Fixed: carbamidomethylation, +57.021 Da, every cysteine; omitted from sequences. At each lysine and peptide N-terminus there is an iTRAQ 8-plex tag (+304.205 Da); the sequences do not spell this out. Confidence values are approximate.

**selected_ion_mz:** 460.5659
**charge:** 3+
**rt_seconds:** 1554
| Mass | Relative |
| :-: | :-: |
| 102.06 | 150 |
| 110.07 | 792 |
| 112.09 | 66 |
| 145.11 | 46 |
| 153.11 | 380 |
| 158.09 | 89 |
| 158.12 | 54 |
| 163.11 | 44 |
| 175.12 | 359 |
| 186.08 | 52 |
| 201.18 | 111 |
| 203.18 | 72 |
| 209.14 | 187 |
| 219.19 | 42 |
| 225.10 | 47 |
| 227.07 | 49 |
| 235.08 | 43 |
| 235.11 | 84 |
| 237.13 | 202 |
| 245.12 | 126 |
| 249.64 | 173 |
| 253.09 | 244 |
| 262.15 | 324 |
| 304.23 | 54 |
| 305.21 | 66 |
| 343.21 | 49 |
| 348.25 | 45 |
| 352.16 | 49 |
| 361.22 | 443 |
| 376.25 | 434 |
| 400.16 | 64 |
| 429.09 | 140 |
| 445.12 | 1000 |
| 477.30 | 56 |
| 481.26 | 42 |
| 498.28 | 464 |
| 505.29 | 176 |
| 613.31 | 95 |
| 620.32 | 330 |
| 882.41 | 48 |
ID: AEDFDHVSR (confidence 0.99)
Modified residues: only the fixed ones
Chemical formula: C52[13C]7H90N17[15N]O20
Monoisotopic mass: 1378.6784 Da
Precursor error: -1.8 ppm
Matched intensity: 70%
Backbone bonds with an ion: 8 of 8
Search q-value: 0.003
Measured neutral mass: 1378.676 Da
Peak assignments: 102.06 is Imm-E, 110.07 is Imm-H, 112.09 is Imm-R-NH3, 158.09 is y1-NH3, 175.12 is y1, 209.14 is HV-CO internal, 225.10 is DH-CO internal, 237.13 is HV internal, 245.12 is y2-NH3, 249.64 is y4 2+, 253.09 is DH internal, 262.15 is y2, 305.21 is tag ion, 343.21 is y3-H2O, 348.25 is a1, 352.16 is DHV internal, 361.22 is y3, 376.25 is b1, 400.16 is FDH internal, 477.30 is a2, 481.26 is y4-NH3, 498.28 is y4, 505.29 is b2, 613.31 is y5, 620.32 is b3, 882.41 is b5

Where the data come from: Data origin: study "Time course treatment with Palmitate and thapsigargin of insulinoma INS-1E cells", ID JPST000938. Sampled organism(s): Rattus rattus. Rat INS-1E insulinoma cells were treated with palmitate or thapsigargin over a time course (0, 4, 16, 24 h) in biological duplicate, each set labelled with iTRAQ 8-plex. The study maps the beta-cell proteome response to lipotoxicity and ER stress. Conditions of this sample: material: INS-1E insulinoma cells; strain: INS-1E. Proteins were digested with trypsin. Tandem mass spectra were obtained on LTQ Orbitrap Velos by means of HCD fragmentation.